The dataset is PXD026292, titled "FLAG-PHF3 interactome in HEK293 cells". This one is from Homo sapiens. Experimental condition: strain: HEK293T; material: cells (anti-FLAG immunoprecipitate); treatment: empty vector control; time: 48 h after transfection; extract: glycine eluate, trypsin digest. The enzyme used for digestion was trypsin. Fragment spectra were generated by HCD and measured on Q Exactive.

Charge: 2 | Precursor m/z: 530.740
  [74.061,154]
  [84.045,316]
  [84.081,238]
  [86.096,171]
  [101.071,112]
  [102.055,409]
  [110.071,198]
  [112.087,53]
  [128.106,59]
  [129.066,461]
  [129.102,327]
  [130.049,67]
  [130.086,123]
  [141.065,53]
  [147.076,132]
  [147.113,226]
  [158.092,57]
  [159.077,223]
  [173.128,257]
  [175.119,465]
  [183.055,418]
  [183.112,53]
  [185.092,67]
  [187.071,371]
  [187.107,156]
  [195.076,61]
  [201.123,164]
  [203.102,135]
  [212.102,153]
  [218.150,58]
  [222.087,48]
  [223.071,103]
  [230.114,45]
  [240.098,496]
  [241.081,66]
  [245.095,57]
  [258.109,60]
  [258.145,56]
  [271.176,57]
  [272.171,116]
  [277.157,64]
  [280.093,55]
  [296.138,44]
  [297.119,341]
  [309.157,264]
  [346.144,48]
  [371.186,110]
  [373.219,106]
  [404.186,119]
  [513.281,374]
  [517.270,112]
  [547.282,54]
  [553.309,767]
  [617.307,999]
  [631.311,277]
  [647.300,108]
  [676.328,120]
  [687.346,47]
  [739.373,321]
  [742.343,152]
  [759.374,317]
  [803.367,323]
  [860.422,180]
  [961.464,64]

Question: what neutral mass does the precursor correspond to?
1059.465 Da [(m/z − 1.00728) × 2].

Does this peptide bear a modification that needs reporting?
Yep: oxidation on M6.

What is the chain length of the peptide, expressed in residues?
The peptide has 9 residues.

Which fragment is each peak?
imm(T) = 74.061, imm(E-H2O) = 84.045, imm(Q) = 101.071, a1 = 102.055, imm(R-NH3) = 112.087, y1-NH3 = 158.092, y1 = 175.119, a2 = 230.114, b2-H2O = 240.098, b2-NH3 = 241.081, b2 = 258.109, y2 = 272.171, y5-CH4SO++ = 277.157, b3-H2O = 297.119, y5++ = 309.157, internal PM(ox)T = 346.144, y3 = 373.219, y5-CH4SO = 553.309, y5 = 617.307, y7-CH4SO = 739.373, y7 = 803.367

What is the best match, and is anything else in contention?
1) EQGEPM(ox)TPR: confident

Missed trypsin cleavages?
Missed cleavages: none.